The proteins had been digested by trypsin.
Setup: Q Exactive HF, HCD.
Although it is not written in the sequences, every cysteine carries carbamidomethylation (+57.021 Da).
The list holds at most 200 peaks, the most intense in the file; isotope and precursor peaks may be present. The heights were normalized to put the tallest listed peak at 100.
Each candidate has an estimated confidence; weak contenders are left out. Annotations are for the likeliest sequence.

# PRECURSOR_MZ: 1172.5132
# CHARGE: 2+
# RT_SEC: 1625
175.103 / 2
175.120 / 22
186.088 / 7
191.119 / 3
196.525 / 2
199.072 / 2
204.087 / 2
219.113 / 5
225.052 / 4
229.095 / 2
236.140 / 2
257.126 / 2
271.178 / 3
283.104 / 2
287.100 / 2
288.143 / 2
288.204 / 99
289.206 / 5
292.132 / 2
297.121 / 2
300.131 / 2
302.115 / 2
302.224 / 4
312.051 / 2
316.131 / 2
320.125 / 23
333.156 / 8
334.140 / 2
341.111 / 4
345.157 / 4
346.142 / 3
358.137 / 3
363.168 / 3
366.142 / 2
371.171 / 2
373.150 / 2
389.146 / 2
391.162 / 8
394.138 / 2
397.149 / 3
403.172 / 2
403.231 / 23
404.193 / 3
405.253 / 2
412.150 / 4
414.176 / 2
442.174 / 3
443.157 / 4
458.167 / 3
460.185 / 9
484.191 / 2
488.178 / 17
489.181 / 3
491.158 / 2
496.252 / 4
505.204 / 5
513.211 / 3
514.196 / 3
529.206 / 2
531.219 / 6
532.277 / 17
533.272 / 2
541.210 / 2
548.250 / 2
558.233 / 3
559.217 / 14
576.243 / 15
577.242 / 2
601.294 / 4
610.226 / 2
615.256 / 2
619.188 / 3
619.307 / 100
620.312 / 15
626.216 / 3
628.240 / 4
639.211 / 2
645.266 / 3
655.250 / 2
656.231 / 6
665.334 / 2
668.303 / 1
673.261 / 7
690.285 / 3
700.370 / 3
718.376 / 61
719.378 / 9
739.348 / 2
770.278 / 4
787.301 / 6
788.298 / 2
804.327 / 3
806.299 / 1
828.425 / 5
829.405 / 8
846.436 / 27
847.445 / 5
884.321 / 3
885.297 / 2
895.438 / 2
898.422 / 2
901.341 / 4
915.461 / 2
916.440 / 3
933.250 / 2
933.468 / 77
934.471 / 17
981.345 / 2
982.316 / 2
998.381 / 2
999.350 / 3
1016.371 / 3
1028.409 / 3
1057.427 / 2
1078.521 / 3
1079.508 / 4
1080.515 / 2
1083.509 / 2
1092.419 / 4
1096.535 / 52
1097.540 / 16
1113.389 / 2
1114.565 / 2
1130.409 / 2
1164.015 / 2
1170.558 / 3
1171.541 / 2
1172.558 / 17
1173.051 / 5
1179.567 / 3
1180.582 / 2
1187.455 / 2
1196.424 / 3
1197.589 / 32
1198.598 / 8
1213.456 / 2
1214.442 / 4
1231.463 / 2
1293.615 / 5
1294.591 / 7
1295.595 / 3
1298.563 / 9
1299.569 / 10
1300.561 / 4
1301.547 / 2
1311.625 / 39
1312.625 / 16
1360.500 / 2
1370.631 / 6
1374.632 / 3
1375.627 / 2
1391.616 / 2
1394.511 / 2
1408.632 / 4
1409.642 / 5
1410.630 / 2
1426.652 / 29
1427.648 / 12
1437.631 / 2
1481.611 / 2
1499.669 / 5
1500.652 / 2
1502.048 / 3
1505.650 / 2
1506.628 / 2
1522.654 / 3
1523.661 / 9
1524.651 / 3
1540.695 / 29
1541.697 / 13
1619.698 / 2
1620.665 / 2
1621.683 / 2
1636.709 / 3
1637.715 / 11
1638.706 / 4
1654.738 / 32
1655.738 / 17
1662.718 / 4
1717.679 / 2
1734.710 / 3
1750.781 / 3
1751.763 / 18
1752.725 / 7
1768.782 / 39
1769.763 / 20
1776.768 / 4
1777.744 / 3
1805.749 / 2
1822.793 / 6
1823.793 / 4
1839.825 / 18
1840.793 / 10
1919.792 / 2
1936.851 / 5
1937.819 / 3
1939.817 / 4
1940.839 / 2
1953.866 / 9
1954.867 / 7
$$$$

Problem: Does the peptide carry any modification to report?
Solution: No, none.

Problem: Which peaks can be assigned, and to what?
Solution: 175.12 = y1 +R; 288.20 = y2 +L; 403.23 = y3 +D; 532.28 = y4 +E; 619.31 = y5 +S; 718.38 = y6 +V; 846.44 = y7 +Q; 933.47 = y8 +S; 1096.54 = y9 +Y; 1197.59 = y10 +T; 1311.63 = y11 +N; 1426.65 = y12 +D; 1540.70 = y13 +N; 1654.74 = y14 +N; 1768.78 = y15 +N; 1839.83 = y16 +A; 1953.87 = y17 +N; 320.13 = b3 +GDF; 391.16 = b4 +A; 505.20 = b5 +N; 576.24 = b6 +A; 690.29 = b7 +N; 804.33 = b8 +N; 271.18 = y2-NH3; 601.29 = y5-H2O; 700.37 = y6-H2O; 828.43 = y7-H2O; 829.41 = y7-NH3; 915.46 = y8-H2O; 916.44 = y8-NH3; 1078.52 = y9-H2O; 1079.51 = y9-NH3; 1179.57 = y10-H2O; 1293.62 = y11-H2O; 1294.59 = y11-NH3; 1408.63 = y12-H2O; 1523.66 = y13-NH3; 1637.72 = y14-NH3; 1750.78 = y15-H2O; 1751.76 = y15-NH3; 1822.79 = y16-NH3; 1936.85 = y17-NH3; 302.12 = b3-H2O; 373.15 = b4-H2O; 488.18 = b5-NH3; 558.23 = b6-H2O; 559.22 = b6-NH3; 673.26 = b7-NH3; 787.30 = b8-NH3; 901.34 = b9-NH3; 1016.37 = b10-NH3; 1130.41 = b11-NH3; 1231.46 = b12-NH3; 292.13 = a3; 363.17 = a4; 548.25 = a6; 186.09 = int(AN); 191.12 = int(FA-CO); 219.11 = int(FA); 229.10 = int(NN); 257.13 = int(ANA); 300.13 = int(NAN); 333.16 = int(FAN); 334.14 = int(DFA); 371.17 = int(ANAN); 404.19 = int(FANA); 414.18 = int(NANN); 458.17 = int(NNND); 289.21 = y2 isotope; 489.18 = b5-NH3 isotope; 577.24 = b6 isotope; 620.31 = y5 isotope; 719.38 = y6 isotope; 788.30 = b8-NH3 isotope; 847.45 = y7 isotope; 934.47 = y8 isotope; 1080.52 = y9-NH3 isotope; 1097.54 = y9 isotope; 1198.60 = y10 isotope; 1295.60 = y11-NH3 isotope; 1312.63 = y11 isotope; 1409.64 = y12-H2O isotope; 1427.65 = y12 isotope; 1541.70 = y13 isotope; 1638.71 = y14-NH3 isotope; 1655.74 = y14 isotope; 1823.79 = y16-NH3 isotope; 1954.87 = y17 isotope

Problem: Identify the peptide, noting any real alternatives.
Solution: GDFANANNNDNTYSQVSEDLR
Chance of being right: 0.99
Probably mixed in: KYIYNYEAESSTGVAGDSFSR, 2+, precursor 1172.54. Ions: 405.25 = b3; 496.25 = y4; 668.30 = y6; 1083.51 = y11; 1370.63 = y14; 1499.67 = y15; 1776.77 = y17